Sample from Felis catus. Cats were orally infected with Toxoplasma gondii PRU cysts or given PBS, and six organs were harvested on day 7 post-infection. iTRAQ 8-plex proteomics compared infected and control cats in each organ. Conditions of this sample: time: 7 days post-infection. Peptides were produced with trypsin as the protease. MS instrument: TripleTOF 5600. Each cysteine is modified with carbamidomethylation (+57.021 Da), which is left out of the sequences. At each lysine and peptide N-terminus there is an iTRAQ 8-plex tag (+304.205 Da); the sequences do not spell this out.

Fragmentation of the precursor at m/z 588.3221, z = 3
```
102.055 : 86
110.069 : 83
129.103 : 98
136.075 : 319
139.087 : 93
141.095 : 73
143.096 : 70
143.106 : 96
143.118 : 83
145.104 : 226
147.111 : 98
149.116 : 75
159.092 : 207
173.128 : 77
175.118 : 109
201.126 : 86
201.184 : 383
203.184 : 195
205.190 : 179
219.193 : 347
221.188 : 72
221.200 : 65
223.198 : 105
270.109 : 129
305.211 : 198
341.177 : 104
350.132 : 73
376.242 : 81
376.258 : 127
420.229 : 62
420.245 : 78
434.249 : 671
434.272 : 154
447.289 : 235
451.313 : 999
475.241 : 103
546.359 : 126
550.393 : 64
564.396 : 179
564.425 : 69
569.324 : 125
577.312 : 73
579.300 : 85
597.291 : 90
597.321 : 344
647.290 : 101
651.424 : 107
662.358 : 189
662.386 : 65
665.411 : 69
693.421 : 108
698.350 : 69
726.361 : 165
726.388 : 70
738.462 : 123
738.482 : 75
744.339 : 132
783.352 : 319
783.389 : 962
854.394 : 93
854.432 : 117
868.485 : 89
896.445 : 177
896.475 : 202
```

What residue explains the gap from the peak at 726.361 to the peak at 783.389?
The difference is 57.028, which corresponds to glycine (G), residue mass 57.021.

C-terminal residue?
K, that is, lysine.

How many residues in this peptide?
Number of residues: 10.

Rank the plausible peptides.
EYEGLESSLK
Match confidence: 0.99
Competing matches: none

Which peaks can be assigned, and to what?
451.31 = y1; 564.40 = y2; 651.42 = y3; 738.46 = y4; 434.25 = b1; 597.32 = b2; 726.36 = b3; 783.39 = b4; 896.48 = b5; 579.30 = b2-H2O; 569.32 = a2; 698.35 = a3; 350.13 = int YEG; 102.06 = immonium E; 136.08 = immonium Y; 305.21 = intact tag

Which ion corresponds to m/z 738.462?
The peak at m/z 738.462 is y4: the last 4 residues (SSLK), charge 1+.

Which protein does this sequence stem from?
SH3 domain-containing protein (MIA2, A0ABI7WZ61), residues 701 to 710.